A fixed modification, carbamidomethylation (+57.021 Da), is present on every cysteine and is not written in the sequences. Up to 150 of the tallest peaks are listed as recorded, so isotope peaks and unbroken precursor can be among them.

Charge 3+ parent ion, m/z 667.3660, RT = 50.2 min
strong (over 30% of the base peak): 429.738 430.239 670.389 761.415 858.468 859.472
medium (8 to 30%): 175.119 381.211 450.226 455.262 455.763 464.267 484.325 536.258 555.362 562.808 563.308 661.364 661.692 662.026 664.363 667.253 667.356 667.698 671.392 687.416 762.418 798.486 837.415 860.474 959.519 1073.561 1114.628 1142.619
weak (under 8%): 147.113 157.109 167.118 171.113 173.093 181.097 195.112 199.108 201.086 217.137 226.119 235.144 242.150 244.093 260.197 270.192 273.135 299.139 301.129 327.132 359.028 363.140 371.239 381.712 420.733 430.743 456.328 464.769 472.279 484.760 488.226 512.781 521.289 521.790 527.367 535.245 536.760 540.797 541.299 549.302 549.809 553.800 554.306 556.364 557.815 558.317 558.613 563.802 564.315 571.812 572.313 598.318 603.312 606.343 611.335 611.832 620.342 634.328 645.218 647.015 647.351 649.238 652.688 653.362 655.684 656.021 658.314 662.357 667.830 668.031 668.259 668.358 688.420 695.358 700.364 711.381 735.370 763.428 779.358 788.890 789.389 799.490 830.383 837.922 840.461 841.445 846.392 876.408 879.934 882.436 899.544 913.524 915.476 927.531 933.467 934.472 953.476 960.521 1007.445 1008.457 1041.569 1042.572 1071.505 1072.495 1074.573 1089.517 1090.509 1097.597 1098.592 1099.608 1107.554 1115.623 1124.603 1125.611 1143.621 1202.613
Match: RLTLADKENTPPTLSSTR
Match probability: 99%
Other possibilities: none
Elemental formula: C84H146N26O30; Calculated monoisotopic mass: 1999.0698 Da; Precursor error: +3.2 ppm; Intensity explained: 65%; Bonds covered: 13 of 17; Protein's organism: Mus musculus; Observed mass: 1999.076 Da; Residues the ladder does not order: R1-L2, T13-L14, S15-T17
Fragment assignments:
157.109,y1-H2O
167.118,int. PP-CO
171.113,int. TP-CO
175.119,y1
181.097,int. TP-H2O
195.112,int. PP
199.108,int. TP
244.093,int. EN
270.192,b2
371.239,b3
381.211,y7 2+
381.712,y7 2+ isotope
420.733,y8-H2O 2+
429.738,y8 2+
430.239,y8 2+ isotope
430.743,y8 2+ 2nd isotope
450.226,y4
455.262,b8-H2O 2+
455.763,b8-H2O 2+ isotope
456.328,a4
464.267,b8 2+
464.769,b8 2+ isotope
484.325,b4
512.781,b9-NH3 2+
521.289,b9 2+
521.790,b9 2+ isotope
527.367,a5
555.362,b5
556.364,b5 isotope
562.808,b10-H2O 2+
571.812,b10 2+
572.313,b10 2+ isotope
611.335,b11-H2O 2+
611.832,b11-H2O 2+ isotope
620.342,b11 2+
653.362,b6-NH3
661.364,p-H2O 3+
661.692,p-NH3 3+
662.026,p-NH3 3+ isotope
662.357,p-NH3 3+ 2nd isotope
664.363,y6
670.389,b6
671.392,b6 isotope
761.415,y7
762.418,y7 isotope
763.428,y7 2nd isotope
798.486,b7
799.490,b7 isotope
840.461,y8-H2O
841.445,y8-NH3
858.468,y8
859.472,y8 isotope
860.474,y8 2nd isotope
927.531,b8
959.519,y9
960.521,y9 isotope
1041.569,b9
1042.572,b9 isotope
1073.561,y10
1074.573,y10 isotope
1114.628,a10
1115.623,a10 isotope
1124.603,b10-H2O
1125.611,b10-H2O isotope
1142.619,b10
1143.621,b10 isotope
1202.613,y11

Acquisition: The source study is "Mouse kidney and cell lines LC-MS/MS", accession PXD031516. The sample was sourced from Mus musculus. Recorded for this sample: genotype: wild type. Enzymatic digestion was performed using trypsin. Dissociation method: HCD.